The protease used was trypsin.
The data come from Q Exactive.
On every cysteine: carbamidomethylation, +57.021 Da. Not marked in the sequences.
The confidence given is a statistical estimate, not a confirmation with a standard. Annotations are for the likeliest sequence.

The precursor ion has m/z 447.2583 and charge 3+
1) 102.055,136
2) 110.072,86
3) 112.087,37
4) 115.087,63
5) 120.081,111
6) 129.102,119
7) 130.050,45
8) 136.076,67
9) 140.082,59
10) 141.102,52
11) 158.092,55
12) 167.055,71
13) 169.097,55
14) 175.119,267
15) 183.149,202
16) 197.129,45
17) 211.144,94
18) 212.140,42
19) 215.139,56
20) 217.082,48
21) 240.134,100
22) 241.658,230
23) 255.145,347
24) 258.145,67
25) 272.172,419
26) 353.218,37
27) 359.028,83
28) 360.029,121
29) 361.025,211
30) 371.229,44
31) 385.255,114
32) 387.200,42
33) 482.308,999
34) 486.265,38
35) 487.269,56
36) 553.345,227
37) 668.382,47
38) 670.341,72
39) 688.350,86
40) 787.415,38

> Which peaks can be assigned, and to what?
y1 at 175.119, y2 at 272.172, y3 at 385.255, y4 at 482.308, y4 2+ at 241.658, y5 at 553.345, b2 at 258.145, b3 at 371.229, b6 at 688.350, b7 at 787.415, y1-NH3 at 158.092, y2-NH3 at 255.145, b2-H2O at 240.134, b3-H2O at 353.218, b6-H2O at 670.341, a1 at 102.055, int(AP-CO) at 141.102, int(AP) at 169.097, int(PL-CO) at 183.149, int(LT-H2O) at 197.129, int(PL) at 211.144, int(LT) at 215.139, int(SE) at 217.082, R-NH3 immonium at 112.087

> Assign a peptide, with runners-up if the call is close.
EKLTSEVAPLPR (prob. 0.99)

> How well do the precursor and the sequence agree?
The theoretical m/z is 447.2575, which gives an error of +1.8 ppm.

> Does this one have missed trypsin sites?
Missed sites: 1, after K2.

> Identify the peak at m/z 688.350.
What appears at m/z 688.350 is b6, namely the first 6 residues (EKLTSE), charge 1+.